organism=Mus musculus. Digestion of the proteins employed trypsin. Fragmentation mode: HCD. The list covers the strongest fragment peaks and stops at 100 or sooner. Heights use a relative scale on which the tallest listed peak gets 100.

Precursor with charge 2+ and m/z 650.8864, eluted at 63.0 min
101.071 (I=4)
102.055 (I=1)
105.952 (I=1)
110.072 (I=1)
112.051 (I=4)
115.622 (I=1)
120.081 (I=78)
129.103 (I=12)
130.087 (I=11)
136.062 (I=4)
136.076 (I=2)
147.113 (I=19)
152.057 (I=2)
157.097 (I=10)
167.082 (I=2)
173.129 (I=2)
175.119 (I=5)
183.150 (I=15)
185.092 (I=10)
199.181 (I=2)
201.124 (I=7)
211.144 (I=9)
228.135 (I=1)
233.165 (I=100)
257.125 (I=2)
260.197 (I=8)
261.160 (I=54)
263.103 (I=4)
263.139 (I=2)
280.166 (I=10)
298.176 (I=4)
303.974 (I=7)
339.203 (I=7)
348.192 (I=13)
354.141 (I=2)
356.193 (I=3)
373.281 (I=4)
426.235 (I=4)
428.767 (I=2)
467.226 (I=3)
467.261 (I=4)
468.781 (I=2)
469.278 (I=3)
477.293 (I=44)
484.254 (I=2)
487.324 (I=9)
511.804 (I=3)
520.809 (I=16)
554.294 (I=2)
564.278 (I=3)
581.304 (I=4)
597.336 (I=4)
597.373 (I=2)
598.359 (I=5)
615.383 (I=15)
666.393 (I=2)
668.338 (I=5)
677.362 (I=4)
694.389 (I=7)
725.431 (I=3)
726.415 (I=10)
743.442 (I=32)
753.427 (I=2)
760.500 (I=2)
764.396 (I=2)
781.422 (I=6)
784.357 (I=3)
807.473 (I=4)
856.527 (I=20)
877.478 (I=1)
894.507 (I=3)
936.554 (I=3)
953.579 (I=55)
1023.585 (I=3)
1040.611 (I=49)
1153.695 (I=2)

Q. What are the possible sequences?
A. FLSPLQQNLLK [99%]

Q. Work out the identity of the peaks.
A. {"147.113": "y1", "260.197": "y2", "373.281": "y3", "487.324": "y4", "615.383": "y5", "743.442": "y6", "856.527": "y7", "428.767": "y7 2+", "953.579": "y8", "477.293": "y8 2+", "1040.611": "y9", "520.809": "y9 2+", "1153.695": "y10", "261.160": "b2", "348.192": "b3", "129.103": "y1-H2O", "130.087": "y1-NH3", "598.359": "y5-NH3", "726.415": "y6-NH3", "936.554": "y8-NH3", "468.781": "y8-NH3 2+", "1023.585": "y9-NH3", "511.804": "y9-H2O 2+", "233.165": "a2", "157.097": "internal-SP-CO", "167.082": "internal-SP-H2O", "173.129": "internal-LS-CO", "183.150": "internal-PL-CO", "185.092": "internal-SP", "201.124": "internal-LS", "211.144": "internal-PL", "228.135": "internal-NL", "257.125": "internal-QQ", "280.166": "internal-LSP-H2O", "298.176": "internal-LSP", "339.203": "internal-PLQ", "356.193": "internal-QNL", "426.235": "internal-SPLQ", "467.261": "internal-PLQQ", "469.278": "internal-QNLL", "484.254": "internal-LQQN", "581.304": "internal-PLQQN", "694.389": "internal-PLQQNL", "101.071": "Imm-Q", "120.081": "Imm-F"}

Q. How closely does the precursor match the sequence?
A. By calculation the m/z is 650.8848, which means an error of +2.4 ppm.

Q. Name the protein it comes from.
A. UDP-glucose:glycoprotein glucosyltransferase 1 (Uggt1, Q6P5E4), residues 109 to 119.